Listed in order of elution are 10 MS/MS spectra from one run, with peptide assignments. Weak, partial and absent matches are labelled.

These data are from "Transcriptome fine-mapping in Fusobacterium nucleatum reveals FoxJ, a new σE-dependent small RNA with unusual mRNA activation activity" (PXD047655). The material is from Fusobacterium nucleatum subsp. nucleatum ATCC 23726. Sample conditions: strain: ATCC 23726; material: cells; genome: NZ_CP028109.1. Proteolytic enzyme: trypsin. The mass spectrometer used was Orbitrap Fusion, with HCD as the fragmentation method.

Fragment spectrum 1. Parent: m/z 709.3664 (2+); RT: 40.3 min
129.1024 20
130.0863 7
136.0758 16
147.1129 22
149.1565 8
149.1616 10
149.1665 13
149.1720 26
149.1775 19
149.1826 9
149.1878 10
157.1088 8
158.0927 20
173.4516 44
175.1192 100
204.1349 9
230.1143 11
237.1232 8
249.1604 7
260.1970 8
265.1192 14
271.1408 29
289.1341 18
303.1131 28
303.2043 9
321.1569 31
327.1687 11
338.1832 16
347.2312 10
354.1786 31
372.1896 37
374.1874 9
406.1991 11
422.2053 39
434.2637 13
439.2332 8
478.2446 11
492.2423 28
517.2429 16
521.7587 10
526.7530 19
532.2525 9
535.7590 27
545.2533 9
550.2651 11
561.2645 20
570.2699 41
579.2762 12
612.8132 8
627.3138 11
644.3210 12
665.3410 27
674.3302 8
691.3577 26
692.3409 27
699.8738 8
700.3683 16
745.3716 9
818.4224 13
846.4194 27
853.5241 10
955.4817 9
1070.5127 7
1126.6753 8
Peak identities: y1-H2O = 129.1024; y1-NH3 = 130.0863; y1 = 147.1129; y2 = 260.1970; y3 = 347.2312; y4 = 434.2637; int ISTH = 439.2332; b8++ = 492.2423; b9-H2O++ = 526.7530; b9++ = 535.7590; b4 = 545.2533; b10-H2O++ = 570.2699; b10++ = 579.2762; b6 = 745.3716; a7 = 818.4224; b7 = 846.4194; b9 = 1070.5127
Peptide call: RC[Carbamidomethyl]VEISTHSSLK via the M+1 peak
Confidence: confident, 99%
Backbone bonds with an ion: 7 of 11; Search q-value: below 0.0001; Protein: Putative K(+)-stimulated pyrophosphate-energized sodium pump (hppA, Q8RHJ2); Protein's organism: Fusobacterium nucleatum

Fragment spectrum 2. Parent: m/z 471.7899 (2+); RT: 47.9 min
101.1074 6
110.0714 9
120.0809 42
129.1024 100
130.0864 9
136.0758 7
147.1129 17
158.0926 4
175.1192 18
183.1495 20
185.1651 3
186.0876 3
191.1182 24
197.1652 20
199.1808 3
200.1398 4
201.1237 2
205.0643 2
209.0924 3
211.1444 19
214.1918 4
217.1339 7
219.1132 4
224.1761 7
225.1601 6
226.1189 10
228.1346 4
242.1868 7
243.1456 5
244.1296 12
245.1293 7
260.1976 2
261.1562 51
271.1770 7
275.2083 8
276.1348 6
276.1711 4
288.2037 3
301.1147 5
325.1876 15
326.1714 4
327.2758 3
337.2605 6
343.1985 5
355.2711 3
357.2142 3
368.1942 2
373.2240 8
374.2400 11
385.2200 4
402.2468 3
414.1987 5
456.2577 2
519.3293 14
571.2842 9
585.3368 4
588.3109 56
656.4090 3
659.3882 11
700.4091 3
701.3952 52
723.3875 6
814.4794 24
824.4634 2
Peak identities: a1 = 101.1074; y1-NH3 = 158.0926; y1 = 175.1192; a2 = 214.1918; b2-H2O = 224.1761; b2-NH3 = 225.1601; b2 = 242.1868; y2-NH3 = 271.1770; y2 = 288.2037; int N[Deamidated]AN = 301.1147; a3 = 327.2758; b3-H2O = 337.2605; b3 = 355.2711; y3-NH3 = 385.2200; y3 = 402.2468; int IN[Deamidated]AN = 414.1987; y4-NH3 = 456.2577; y5-NH3 = 571.2842; y5 = 588.3109; y6 = 701.3952; y7 = 814.4794
Peptide call: KLIN[Deamidated]ANIR
Confidence: fairly confident, 95%
Error: -0.6 ppm; Backbone bonds with an ion: 6 of 7; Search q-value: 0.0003; Protein: Nucleotide sugar dehydrogenase (wbtE, D5RFH2); Protein's organism: Fusobacterium nucleatum

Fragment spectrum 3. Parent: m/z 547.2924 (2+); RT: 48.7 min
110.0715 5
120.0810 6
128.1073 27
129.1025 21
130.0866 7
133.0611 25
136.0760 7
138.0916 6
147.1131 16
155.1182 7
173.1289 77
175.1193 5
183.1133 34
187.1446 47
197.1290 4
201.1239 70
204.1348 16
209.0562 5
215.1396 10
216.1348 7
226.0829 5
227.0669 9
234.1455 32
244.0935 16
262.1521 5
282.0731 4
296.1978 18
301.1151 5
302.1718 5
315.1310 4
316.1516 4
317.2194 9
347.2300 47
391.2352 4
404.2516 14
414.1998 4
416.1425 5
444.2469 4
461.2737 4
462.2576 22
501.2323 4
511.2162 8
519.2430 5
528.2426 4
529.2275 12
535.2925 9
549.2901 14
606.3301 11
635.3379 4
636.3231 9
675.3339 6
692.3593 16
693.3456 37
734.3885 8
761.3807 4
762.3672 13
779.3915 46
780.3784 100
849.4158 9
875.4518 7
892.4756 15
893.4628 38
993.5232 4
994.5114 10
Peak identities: y1-H2O = 129.1025; y1-NH3 = 130.0866; y1 = 147.1131; a2 = 173.1289; b2-H2O = 183.1133; int TI-CO = 187.1446; int TI-H2O = 197.1290; b2 = 201.1239; int TI = 215.1396; y2-H2O = 216.1348; y2 = 234.1455; b3-H2O = 296.1978; int TIS = 302.1718; int SN[Deamidated]L = 316.1516; y3 = 347.2300; y4-H2O = 444.2469; y4 = 462.2576; y5 = 549.2901; y6 = 636.3231; y7-H2O = 675.3339; y7 = 693.3456; y8-H2O = 762.3672; y8 = 780.3784; y9-H2O = 875.4518; y9 = 893.4628; y10 = 994.5114
Peptide call: VTISGSSN[Deamidated]LSK
Confidence: confident, 98%
Error: +3.6 ppm; Backbone bonds with an ion: 10 of 10; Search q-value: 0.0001; Protein: Chaperone protein DnaK (dnaK, Q8RH05); Protein's organism: Fusobacterium nucleatum

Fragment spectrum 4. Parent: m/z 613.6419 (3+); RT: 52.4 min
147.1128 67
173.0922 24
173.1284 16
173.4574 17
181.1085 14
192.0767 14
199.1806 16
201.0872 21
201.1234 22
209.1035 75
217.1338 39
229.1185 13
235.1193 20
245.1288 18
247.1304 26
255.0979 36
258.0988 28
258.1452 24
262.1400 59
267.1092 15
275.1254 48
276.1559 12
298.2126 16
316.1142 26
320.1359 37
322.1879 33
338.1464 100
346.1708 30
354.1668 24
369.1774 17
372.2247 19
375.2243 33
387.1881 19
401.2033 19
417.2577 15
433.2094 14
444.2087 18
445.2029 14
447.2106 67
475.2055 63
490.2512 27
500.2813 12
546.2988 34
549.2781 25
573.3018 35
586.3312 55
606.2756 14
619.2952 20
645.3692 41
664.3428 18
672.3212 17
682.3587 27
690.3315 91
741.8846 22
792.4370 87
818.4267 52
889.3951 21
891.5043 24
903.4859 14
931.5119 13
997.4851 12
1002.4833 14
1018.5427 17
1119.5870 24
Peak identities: y1 = 147.1128; a2 = 173.0922; int SI-CO = 173.1284; b2 = 201.0872; int SI = 201.1234; int PF-CO = 217.1338; int DL = 229.1185; int HP = 235.1193; int PF = 245.1288; int HH-CO = 247.1304; y2 = 262.1400; int EH = 267.1092; int HH = 275.1254; int AED = 316.1142; b3-H2O = 320.1359; b3 = 338.1464; y3 = 375.2243; y7-NH3++ = 401.2033; int PFTS = 433.2094; int KAED = 444.2087; b8-H2O++ = 445.2029; a4 = 447.2106; b4 = 475.2055; y4 = 490.2512; y5 = 619.2952; y6-H2O = 672.3212; y12++ = 682.3587; y6 = 690.3315; y13-H2O++ = 741.8846; y7 = 818.4267; b8-H2O = 889.3951; y8 = 931.5119; b9-H2O = 1002.4833; y9 = 1018.5427; y10 = 1119.5870
Peptide call: AEHHPFTSIKAEDLDK via the M+1 peak
Confidence: confident, 99%
Backbone bonds with an ion: 13 of 15; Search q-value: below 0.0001; Protein: Aspartate--tRNA ligase (aspS, Q8RGJ4); Protein's organism: Fusobacterium nucleatum

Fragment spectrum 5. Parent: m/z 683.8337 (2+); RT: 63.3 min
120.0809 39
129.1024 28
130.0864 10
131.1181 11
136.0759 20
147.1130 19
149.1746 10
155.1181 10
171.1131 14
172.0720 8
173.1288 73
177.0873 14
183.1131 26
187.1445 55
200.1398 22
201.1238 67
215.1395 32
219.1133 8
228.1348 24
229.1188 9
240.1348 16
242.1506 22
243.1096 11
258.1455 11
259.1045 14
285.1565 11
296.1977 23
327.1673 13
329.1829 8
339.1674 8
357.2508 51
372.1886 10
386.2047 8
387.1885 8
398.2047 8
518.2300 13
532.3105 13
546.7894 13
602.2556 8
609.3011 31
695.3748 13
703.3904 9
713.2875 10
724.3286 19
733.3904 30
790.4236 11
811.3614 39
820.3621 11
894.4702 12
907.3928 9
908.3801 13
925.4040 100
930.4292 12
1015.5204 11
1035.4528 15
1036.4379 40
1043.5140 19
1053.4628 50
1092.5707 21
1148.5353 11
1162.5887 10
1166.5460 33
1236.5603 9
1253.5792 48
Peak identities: immonium F = 120.0809; a2 = 173.1288; y2 = 177.0873; b2-H2O = 183.1131; b2 = 201.1238; int FA = 219.1133; int LQ = 242.1506; int QN = 243.1096; b3-H2O = 296.1977; int SLQ = 329.1829; y9-H2O++ = 518.2300; y5 = 609.3011; y6 = 724.3286; y7 = 811.3614; y8-H2O = 907.3928; y8-NH3 = 908.3801; y8 = 925.4040; a9 = 1015.5204; y9-H2O = 1035.4528; y9-NH3 = 1036.4379; b9 = 1043.5140; y9 = 1053.4628; y10-H2O = 1148.5353; y10 = 1166.5460; y11-NH3 = 1236.5603; y11 = 1253.5792
Peptide call: ISLQNSDREFAS
Confidence: confident, 99%
Error: +0.3 ppm; Backbone bonds with an ion: 9 of 11; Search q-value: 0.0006; Protein: Protease HtpX homolog (htpX, Q8R664); Protein's organism: Fusobacterium nucleatum

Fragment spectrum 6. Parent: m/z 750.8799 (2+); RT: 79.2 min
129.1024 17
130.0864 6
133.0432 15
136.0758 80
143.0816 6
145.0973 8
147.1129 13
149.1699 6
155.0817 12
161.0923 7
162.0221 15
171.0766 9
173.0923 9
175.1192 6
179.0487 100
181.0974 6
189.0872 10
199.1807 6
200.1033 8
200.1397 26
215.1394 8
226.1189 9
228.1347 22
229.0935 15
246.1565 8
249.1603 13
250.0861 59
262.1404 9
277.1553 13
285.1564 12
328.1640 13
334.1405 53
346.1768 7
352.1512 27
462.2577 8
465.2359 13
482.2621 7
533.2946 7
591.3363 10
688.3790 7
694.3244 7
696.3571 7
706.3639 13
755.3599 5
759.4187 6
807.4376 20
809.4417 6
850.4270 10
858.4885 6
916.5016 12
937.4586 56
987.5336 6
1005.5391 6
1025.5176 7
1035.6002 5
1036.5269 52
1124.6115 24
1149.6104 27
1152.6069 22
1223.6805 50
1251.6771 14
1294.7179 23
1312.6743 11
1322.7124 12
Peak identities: immonium C(cam) = 133.0432; immonium Y = 136.0758; a2 = 161.0923; b2-H2O = 171.0766; y1 = 179.0487; b2 = 189.0872; int YL-CO = 249.1603; y2 = 250.0861; int YL = 277.1553; int PTF-H2O = 328.1640; b3-H2O = 334.1405; int PTF = 346.1768; b3 = 352.1512; b4 = 465.2359; y6 = 694.3244; b7 = 807.4376; y7 = 850.4270; y8 = 937.4586; b9-H2O = 987.5336; b9 = 1005.5391; y9 = 1036.5269; a10 = 1124.6115; y10 = 1149.6104; b10 = 1152.6069; a11 = 1223.6805; b11 = 1251.6771; a12 = 1294.7179; y11 = 1312.6743; b12 = 1322.7124
Peptide call: STYLVSRPTFVAC[Carbamidomethyl]
Confidence: confident, 99%
Error: +0.7 ppm; Backbone bonds with an ion: 10 of 12; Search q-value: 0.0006

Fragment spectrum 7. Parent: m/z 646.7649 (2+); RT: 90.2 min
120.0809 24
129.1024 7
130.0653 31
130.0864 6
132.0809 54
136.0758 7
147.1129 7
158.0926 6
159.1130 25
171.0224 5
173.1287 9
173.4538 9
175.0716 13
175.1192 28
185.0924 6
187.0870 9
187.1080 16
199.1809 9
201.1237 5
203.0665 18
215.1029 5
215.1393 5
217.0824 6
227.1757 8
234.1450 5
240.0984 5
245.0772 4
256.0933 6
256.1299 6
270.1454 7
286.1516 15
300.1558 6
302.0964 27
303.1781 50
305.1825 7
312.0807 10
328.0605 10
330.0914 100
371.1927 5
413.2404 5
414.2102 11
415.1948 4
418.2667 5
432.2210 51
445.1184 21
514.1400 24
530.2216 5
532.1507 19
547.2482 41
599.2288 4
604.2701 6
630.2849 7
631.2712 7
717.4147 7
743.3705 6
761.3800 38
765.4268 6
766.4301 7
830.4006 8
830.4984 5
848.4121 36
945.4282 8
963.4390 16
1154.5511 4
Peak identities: y1-NH3 = 158.0926; int SL-CO = 173.1287; int DS-CO = 175.0716; y1 = 175.1192; int SL = 201.1237; int DS = 203.0665; int LT = 215.1393; int TD = 217.0824; int DE = 245.0772; y2-NH3 = 286.1516; a2 = 302.0964; y2 = 303.1781; b2-H2O = 312.0807; b2 = 330.0914; y3-H2O = 414.2102; y3-NH3 = 415.1948; y3 = 432.2210; b3 = 445.1184; b4-H2O = 514.1400; y4-NH3 = 530.2216; b4 = 532.1507; y4 = 547.2482; y5-H2O = 630.2849; y5-NH3 = 631.2712; y6-H2O = 743.3705; y6 = 761.3800; y7-H2O = 830.4006; y7 = 848.4121; y8-H2O = 945.4282; y8 = 963.4390
Peptide call: C[Pyro-carbamidomethyl]WDSLTDEQR
Confidence: leaning, 75%

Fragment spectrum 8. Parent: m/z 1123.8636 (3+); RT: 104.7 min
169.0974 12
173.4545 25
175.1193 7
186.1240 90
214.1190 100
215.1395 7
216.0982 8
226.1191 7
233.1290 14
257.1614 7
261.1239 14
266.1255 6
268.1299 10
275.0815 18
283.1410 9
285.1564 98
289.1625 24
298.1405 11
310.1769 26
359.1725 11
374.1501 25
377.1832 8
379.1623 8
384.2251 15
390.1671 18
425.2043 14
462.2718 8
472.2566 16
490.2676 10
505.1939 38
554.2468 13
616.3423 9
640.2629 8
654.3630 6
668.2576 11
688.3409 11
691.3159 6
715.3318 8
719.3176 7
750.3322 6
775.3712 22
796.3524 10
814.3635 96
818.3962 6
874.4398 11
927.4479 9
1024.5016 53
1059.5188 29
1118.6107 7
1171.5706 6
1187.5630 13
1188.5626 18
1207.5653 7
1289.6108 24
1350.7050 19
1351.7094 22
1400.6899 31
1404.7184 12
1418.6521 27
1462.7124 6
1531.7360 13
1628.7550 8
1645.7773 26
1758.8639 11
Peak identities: a2 = 186.1240; b2 = 214.1190; int YP-CO = 233.1290; a3 = 257.1614; int YP = 261.1239; int HQ = 266.1255; b3-NH3 = 268.1299; b3 = 285.1564; int PEA = 298.1405; y2 = 310.1769; b4 = 384.2251; int PYE = 390.1671; y3 = 425.2043; int PYED = 505.1939; y4 = 554.2468; int PYEDY = 668.2576; int PLPYED = 715.3318; y6-H2O = 796.3524; y6 = 814.3635; y7 = 927.4479; y8 = 1024.5016; y9 = 1187.5630; y9 M+1 = 1188.5626
Peptide call: NVAVFDTAFHQTMKPEAFM[Oxidation]YPLPYEDYK via the M+1 peak
Confidence: tentative, 50%
Other candidates: NVAVFDTAFHQTM[Oxidation]KPEAFMYPLPYEDYK via the M+1 peak (doubtful, 35%)
Protein: Acetate kinase (ackA, Q8RED7); Protein's organism: Fusobacterium nucleatum

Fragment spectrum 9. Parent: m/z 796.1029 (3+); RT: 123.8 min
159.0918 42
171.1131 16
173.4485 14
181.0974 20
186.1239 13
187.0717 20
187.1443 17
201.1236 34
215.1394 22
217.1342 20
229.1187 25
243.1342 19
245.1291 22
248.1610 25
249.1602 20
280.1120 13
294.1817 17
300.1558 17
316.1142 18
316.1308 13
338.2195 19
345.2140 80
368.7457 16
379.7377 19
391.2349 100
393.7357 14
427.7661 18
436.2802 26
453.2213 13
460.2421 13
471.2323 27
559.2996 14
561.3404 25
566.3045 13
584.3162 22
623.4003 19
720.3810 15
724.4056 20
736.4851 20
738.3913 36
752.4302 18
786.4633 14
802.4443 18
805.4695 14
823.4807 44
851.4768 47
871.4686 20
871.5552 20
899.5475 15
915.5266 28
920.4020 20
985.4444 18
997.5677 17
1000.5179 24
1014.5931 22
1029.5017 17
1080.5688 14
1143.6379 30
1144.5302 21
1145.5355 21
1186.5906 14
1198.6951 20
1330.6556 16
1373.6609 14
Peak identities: immonium W = 159.0918; y2 = 294.1817; int LGE = 300.1558; y3 = 391.2349; b6++ = 393.7357; y5 = 561.3404; b5 = 623.4003; y6 = 724.4056; b6 = 786.4633; y7 = 871.4686; a7 = 871.5552; b7 = 899.5475; y8 = 1000.5179; y9 = 1186.5906; b10 = 1198.6951
Peptide call: RKPLQYILGEWEFYGLPFK via the M+2 peak
Confidence: confident, 99%
Backbone bonds with an ion: 10 of 18; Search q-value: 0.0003; Protein: Release factor glutamine methyltransferase (prmC, Q8R619); Protein's organism: Fusobacterium nucleatum

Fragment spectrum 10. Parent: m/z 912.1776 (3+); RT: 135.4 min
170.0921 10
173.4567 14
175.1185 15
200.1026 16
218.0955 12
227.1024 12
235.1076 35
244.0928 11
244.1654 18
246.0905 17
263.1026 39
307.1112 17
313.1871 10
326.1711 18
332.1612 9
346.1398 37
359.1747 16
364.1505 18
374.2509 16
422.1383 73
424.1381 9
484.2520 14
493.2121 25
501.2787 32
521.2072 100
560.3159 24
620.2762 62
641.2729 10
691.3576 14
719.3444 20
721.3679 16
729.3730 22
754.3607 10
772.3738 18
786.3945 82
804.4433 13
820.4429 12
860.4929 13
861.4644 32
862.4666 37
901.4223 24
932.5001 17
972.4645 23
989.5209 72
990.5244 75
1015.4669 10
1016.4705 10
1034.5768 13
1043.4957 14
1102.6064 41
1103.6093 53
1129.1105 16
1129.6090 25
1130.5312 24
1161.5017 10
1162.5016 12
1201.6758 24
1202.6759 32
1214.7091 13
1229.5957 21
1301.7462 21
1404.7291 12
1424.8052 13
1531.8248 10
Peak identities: y1 = 175.1185; b15-H2O++ = 820.4429
Peptide call: VWAVIEDVIADHPVLLNRAPTLHR
Confidence: tentative, 40%